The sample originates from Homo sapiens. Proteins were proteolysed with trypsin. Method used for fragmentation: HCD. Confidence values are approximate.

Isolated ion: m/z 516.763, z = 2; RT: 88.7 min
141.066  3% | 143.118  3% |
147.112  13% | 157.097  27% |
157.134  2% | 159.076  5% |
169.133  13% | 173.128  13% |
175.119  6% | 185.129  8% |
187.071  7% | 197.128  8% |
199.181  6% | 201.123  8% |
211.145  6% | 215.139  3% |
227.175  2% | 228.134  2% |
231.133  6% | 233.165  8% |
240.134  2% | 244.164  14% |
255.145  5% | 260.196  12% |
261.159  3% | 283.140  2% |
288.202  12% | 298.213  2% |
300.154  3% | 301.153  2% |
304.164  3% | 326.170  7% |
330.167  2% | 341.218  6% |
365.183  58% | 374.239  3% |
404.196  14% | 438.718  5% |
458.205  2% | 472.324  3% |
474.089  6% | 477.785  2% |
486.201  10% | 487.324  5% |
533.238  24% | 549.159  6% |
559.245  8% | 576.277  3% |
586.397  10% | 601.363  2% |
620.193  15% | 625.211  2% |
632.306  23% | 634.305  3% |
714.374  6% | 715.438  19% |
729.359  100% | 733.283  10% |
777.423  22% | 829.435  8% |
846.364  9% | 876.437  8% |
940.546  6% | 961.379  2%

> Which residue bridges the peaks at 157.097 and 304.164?
Spacing 147.067 -> phenylalanine (F), residue mass 147.068.

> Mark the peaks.
147.112: y(1) +K
244.164: y(2) +P
404.196: y(3) +C(+57.02)
533.238: y(4) +E
632.306: y(5) +V
729.359: y(6) +P
365.183: y(6)²⁺
876.437: y(7) +F
438.718: y(7)²⁺
157.097: b(1) +(+43.01)-L
304.164: b(2) +F
169.133: internal-PV-CO
197.128: internal-PV
326.170: internal-PVE
486.201: internal-PVEC(+57.02)

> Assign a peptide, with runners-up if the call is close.
(+43.01)-LFPVEC(+57.02)PK
Match confidence: secure
Probable co-eluting peptide: ALIAGGGAPEIELALR (3+), giving y(1) 175.119, b(2) 185.129, y(2) 288.202, b(3) 298.213, y(4) 472.324, y(5) 601.363, y(8) 940.546